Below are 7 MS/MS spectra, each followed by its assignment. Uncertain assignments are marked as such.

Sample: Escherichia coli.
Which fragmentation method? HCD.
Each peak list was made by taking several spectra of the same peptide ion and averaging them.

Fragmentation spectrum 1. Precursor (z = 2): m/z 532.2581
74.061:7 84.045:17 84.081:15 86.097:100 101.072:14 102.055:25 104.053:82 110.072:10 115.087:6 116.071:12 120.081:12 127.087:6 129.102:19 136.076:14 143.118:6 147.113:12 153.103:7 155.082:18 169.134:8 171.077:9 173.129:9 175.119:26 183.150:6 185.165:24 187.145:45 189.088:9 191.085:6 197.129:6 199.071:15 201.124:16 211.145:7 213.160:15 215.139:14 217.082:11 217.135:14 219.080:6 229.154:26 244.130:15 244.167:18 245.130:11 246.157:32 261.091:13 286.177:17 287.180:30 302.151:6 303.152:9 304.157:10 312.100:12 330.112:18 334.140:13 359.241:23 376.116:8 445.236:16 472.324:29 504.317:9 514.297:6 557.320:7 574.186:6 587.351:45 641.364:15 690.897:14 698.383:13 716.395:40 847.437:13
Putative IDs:
#1 ESMEDLIAR (prob. 99%)
Order taken from the database: E1-S2
Peak identities:
74.061 7 ?
84.045 17 immonium E-18
84.081 15 ?
86.097 100 immonium L/I
101.072 14 ?
102.055 25 a1
104.053 82 immonium M
110.072 10 ?
115.087 6 ?
116.071 12 ?
120.081 12 ?
127.087 6 ?
129.102 19 ?
136.076 14 ?
143.118 6 ?
147.113 12 ?
153.103 7 ?
155.082 18 ?
169.134 8 ?
171.077 9 ?
173.129 9 ?
175.119 26 y1
183.150 6 ?
185.165 24 ?
187.145 45 ?
189.088 9 a2
191.085 6 int SM-28
197.129 6 ?
199.071 15 b2-18
201.124 16 ?
211.145 7 ?
213.160 15 ?
215.139 14 ?
217.082 11 b2
217.135 14 ?
219.080 6 int SM
229.154 26 ?
244.130 15 ?
244.167 18 ?
245.130 11 ?
246.157 32 y2
261.091 13 int ME
286.177 17 ?
287.180 30 ?
302.151 6 ?
303.152 9 ?
304.157 10 ?
312.100 12 ?
330.112 18 b3-18
334.140 13 ?
359.241 23 y3
376.116 8 int MED
445.236 16 ?
472.324 29 y4
504.317 9 ?
514.297 6 ?
557.320 7 ?
574.186 6 b5-18
587.351 45 y5
641.364 15 ?
690.897 14 ?
698.383 13 y6-18
716.395 40 y6
847.437 13 y7

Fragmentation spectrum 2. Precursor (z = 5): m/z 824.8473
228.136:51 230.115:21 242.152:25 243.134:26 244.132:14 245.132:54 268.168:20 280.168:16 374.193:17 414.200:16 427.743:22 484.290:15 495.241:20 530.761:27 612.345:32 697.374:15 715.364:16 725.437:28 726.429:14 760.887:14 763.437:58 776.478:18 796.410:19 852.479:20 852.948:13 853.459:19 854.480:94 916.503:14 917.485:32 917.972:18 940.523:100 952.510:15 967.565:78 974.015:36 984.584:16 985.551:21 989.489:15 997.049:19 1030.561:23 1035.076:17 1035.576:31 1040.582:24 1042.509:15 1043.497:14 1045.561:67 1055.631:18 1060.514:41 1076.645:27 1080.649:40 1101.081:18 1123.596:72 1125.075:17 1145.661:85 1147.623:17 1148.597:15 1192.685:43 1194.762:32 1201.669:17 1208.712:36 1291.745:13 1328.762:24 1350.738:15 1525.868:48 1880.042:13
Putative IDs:
#1 EIAQQYQQALATLPFQPLSLPAWPHVHAWHLFIIR (prob. 90%)
Order taken from the database: E1-I2, A3-Q8, L10-Q16, P17-L18, S19-L20, P21-W23, P24-H25, W29-R35
Peak identities:
228.136 51 ?
230.115 21 ?
242.152 25 ?
243.134 26 b2
244.132 14 ?
245.132 54 ?
268.168 20 ?
280.168 16 ?
374.193 17 int HVH
414.200 16 ?
427.743 22 ?
484.290 15 ?
495.241 20 ?
530.761 27 ?
612.345 32 ?
697.374 15 ?
715.364 16 ?
725.437 28 ?
726.429 14 ?
760.887 14 ?
763.437 58 y12(2+)
776.478 18 ?
796.410 19 ?
852.479 20 ?
852.948 13 ?
853.459 19 ?
854.480 94 ?
916.503 14 ?
917.485 32 ?
917.972 18 ?
940.523 100 y15(2+)
952.510 15 ?
967.565 78 y7-17
974.015 36 ?
984.584 16 y7
985.551 21 ?
989.489 15 b8
997.049 19 ?
1030.561 23 ?
1035.076 17 ?
1035.576 31 ?
1040.582 24 y17(2+)
1042.509 15 b9-18
1043.497 14 b9-17
1045.561 67 ?
1055.631 18 y8
1060.514 41 b9
1076.645 27 ?
1080.649 40 ?
1101.081 18 ?
1123.596 72 ?
1125.075 17 ?
1145.661 85 y19(2+)
1147.623 17 ?
1148.597 15 ?
1192.685 43 y9
1194.762 32 ?
1201.669 17 ?
1208.712 36 ?
1291.745 13 y10
1328.762 24 ?
1350.738 15 ?
1525.868 48 y12
1880.042 13 y15

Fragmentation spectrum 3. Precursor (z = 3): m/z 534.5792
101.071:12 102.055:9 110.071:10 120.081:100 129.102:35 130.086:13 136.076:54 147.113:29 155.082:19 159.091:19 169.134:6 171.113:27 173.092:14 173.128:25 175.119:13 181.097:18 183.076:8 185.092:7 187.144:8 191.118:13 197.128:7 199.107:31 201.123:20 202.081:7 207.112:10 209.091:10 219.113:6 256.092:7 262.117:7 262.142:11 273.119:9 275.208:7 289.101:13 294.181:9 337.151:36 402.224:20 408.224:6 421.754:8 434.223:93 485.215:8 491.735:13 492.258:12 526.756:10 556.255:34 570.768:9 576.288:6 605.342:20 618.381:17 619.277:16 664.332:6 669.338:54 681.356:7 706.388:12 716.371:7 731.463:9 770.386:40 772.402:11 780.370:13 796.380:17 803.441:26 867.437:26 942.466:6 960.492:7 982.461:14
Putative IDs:
#1 EAFNSAWDQYKDK (prob. 99%)
Order taken from the database: E1-N4, S5-A6, Q9-K11
Peak identities:
101.071 12 immonium Q
102.055 9 a1
110.071 10 ?
120.081 100 immonium F
129.102 35 y1-18
130.086 13 y1-17
136.076 54 immonium Y
147.113 29 y1
155.082 19 ?
159.091 19 immonium W
169.134 6 ?
171.113 27 ?
173.092 14 a2
173.128 25 ?
175.119 13 ?
181.097 18 ?
183.076 8 b2-18
185.092 7 ?
187.144 8 ?
191.118 13 ?
197.128 7 ?
199.107 31 ?
201.123 20 ?
202.081 7 ?
207.112 10 ?
209.091 10 ?
219.113 6 ?
256.092 7 ?
262.117 7 ?
262.142 11 y2
273.119 9 int NSA
275.208 7 ?
289.101 13 ?
294.181 9 ?
337.151 36 ?
402.224 20 ?
408.224 6 ?
421.754 8 ?
434.223 93 ?
485.215 8 ?
491.735 13 y7(2+)
492.258 12 ?
526.756 10 ?
556.255 34 ?
570.768 9 y9(2+)
576.288 6 ?
605.342 20 ?
618.381 17 ?
619.277 16 y10-17(2+)
664.332 6 y5-17
669.338 54 ?
681.356 7 y5
706.388 12 ?
716.371 7 ?
731.463 9 ?
770.386 40 ?
772.402 11 ?
780.370 13 ?
796.380 17 y6
803.441 26 ?
867.437 26 ?
942.466 6 ?
960.492 7 ?
982.461 14 y7

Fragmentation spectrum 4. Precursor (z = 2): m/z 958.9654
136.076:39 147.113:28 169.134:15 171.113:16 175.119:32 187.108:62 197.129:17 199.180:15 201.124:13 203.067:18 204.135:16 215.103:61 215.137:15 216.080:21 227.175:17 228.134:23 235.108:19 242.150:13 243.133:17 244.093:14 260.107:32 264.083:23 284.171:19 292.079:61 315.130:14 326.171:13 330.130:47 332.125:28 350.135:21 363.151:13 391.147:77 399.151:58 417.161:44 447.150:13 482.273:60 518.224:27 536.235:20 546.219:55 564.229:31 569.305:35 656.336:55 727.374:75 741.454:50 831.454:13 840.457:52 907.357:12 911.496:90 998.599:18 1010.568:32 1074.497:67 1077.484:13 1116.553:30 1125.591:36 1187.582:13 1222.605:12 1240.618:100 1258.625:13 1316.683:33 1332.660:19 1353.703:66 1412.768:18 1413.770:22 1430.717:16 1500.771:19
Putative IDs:
#1 DVDSFIDDVALASSPTHK (prob. 99%)
Order taken from the database: D1-V2, P15-T16
Peak identities:
136.076 39 ?
147.113 28 y1
169.134 15 ?
171.113 16 int VA
175.119 32 ?
187.108 62 a2
197.129 17 ?
199.180 15 ?
201.124 13 ?
203.067 18 int DS
204.135 16 ?
215.103 61 b2
215.137 15 ?
216.080 21 ?
227.175 17 ?
228.134 23 ?
235.108 19 int SF
242.150 13 ?
243.133 17 ?
244.093 14 ?
260.107 32 ?
264.083 23 ?
284.171 19 y2
292.079 61 ?
315.130 14 ?
326.171 13 ?
330.130 47 b3
332.125 28 int DSF-18
350.135 21 int DSF
363.151 13 ?
391.147 77 ?
399.151 58 b4-18
417.161 44 b4
447.150 13 ?
482.273 60 y4
518.224 27 ?
536.235 20 a5
546.219 55 b5-18
564.229 31 b5
569.305 35 y5
656.336 55 y6
727.374 75 y7
741.454 50 ?
831.454 13 ?
840.457 52 y8
907.357 12 ?
911.496 90 y9
998.599 18 ?
1010.568 32 y10
1074.497 67 ?
1077.484 13 b10
1116.553 30 ?
1125.591 36 y11
1187.582 13 ?
1222.605 12 y12-18
1240.618 100 y12
1258.625 13 ?
1316.683 33 ?
1332.660 19 ?
1353.703 66 y13
1412.768 18 ?
1413.770 22 ?
1430.717 16 ?
1500.771 19 y14

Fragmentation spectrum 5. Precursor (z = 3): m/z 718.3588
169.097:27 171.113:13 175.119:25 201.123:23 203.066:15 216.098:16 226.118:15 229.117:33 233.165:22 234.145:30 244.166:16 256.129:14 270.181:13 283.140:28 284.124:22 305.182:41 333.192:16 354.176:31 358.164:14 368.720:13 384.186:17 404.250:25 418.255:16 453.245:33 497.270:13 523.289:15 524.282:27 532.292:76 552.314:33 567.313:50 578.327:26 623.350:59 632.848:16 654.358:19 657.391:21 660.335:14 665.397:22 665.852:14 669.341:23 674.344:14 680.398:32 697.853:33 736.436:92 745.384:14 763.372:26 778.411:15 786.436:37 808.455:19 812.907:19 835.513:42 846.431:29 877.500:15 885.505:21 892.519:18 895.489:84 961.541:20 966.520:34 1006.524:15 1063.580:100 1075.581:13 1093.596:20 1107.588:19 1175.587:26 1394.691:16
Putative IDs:
#1 DSVGAVVMGPYADLAEGM(ox)KVK (prob. 90%)
Order taken from the database: D1-S2, V3-V6, P10-A12, D13-L14, A15-E16, G17-K21
Peak identities:
169.097 27 ?
171.113 13 ?
175.119 25 ?
201.123 23 ?
203.066 15 b2
216.098 16 ?
226.118 15 ?
229.117 33 ?
233.165 22 ?
234.145 30 ?
244.166 16 ?
256.129 14 ?
270.181 13 ?
283.140 28 ?
284.124 22 b3-18
305.182 41 ?
333.192 16 ?
354.176 31 ?
358.164 14 ?
368.720 13 ?
384.186 17 ?
404.250 25 ?
418.255 16 ?
453.245 33 ?
497.270 13 ?
523.289 15 ?
524.282 27 ?
532.292 76 ?
552.314 33 ?
567.313 50 ?
578.327 26 y5
623.350 59 ?
632.848 16 ?
654.358 19 ?
657.391 21 ?
660.335 14 y12-18(2+)
665.397 22 ?
665.852 14 y13-64(2+)
669.341 23 y12(2+)
674.344 14 ?
680.398 32 ?
697.853 33 y13(2+)
736.436 92 ?
745.384 14 ?
763.372 26 y14(2+)
778.411 15 y7
786.436 37 ?
808.455 19 ?
812.907 19 y15(2+)
835.513 42 ?
846.431 29 ?
877.500 15 ?
885.505 21 ?
892.519 18 ?
895.489 84 ?
961.541 20 ?
966.520 34 ?
1006.524 15 y9
1063.580 100 ?
1075.581 13 ?
1093.596 20 ?
1107.588 19 ?
1175.587 26 ?
1394.691 16 y13

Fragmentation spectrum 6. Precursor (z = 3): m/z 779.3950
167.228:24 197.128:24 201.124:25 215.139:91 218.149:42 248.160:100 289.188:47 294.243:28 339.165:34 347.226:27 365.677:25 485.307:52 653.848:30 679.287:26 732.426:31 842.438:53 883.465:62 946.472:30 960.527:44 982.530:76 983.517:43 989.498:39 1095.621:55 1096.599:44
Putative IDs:
#1 ELN(deam)ATHWIC(cam)LHDITANVVTK (prob. 60%)
#2 something unlisted (prob. 40%)
Peak identities:
167.228 24 ?
197.128 24 ?
201.124 25 ?
215.139 91 a2
218.149 42 ?
248.160 100 y2
289.188 47 ?
294.243 28 ?
339.165 34 ?
347.226 27 y3
365.677 25 ?
485.307 52 ?
653.848 30 ?
679.287 26 ?
732.426 31 y7
842.438 53 ?
883.465 62 ?
946.472 30 ?
960.527 44 y9
982.530 76 ?
983.517 43 ?
989.498 39 ?
1095.621 55 ?
1096.599 44 ?

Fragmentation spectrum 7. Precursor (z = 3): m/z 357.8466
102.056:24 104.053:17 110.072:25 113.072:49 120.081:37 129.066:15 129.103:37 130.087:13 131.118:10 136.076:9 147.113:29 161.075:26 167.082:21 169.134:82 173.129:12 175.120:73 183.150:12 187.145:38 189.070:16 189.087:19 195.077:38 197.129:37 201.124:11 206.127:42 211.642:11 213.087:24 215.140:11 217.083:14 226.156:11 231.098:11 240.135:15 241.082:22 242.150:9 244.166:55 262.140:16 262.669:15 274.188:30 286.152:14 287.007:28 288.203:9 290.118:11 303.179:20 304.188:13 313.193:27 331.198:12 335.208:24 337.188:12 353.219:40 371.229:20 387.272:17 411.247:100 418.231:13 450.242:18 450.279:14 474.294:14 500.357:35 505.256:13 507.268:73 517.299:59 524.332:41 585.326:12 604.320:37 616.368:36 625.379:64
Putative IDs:
#1 EEGMTIHVR (prob. 99%)
Order taken from the database: E1-M4
Peak identities:
102.056 24 a1
104.053 17 immonium M
110.072 25 immonium H
113.072 49 ?
120.081 37 ?
129.066 15 ?
129.103 37 ?
130.087 13 ?
131.118 10 ?
136.076 9 ?
147.113 29 ?
161.075 26 ?
167.082 21 ?
169.134 82 ?
173.129 12 ?
175.120 73 y1
183.150 12 ?
187.145 38 ?
189.070 16 ?
189.087 19 ?
195.077 38 ?
197.129 37 ?
201.124 11 ?
206.127 42 y3(2+)
211.642 11 ?
213.087 24 ?
215.140 11 ?
217.083 14 ?
226.156 11 ?
231.098 11 a2
240.135 15 ?
241.082 22 b2-18
242.150 9 ?
244.166 55 ?
262.140 16 ?
262.669 15 y4(2+)
274.188 30 y2
286.152 14 ?
287.007 28 ?
288.203 9 ?
290.118 11 int GMT
303.179 20 ?
304.188 13 y5-18(2+)
313.193 27 y5(2+)
331.198 12 ?
335.208 24 ?
337.188 12 ?
353.219 40 ?
371.229 20 ?
387.272 17 ?
411.247 100 y3
418.231 13 ?
450.242 18 ?
450.279 14 ?
474.294 14 ?
500.357 35 ?
505.256 13 ?
507.268 73 ?
517.299 59 ?
524.332 41 y4
585.326 12 ?
604.320 37 ?
616.368 36 ?
625.379 64 y5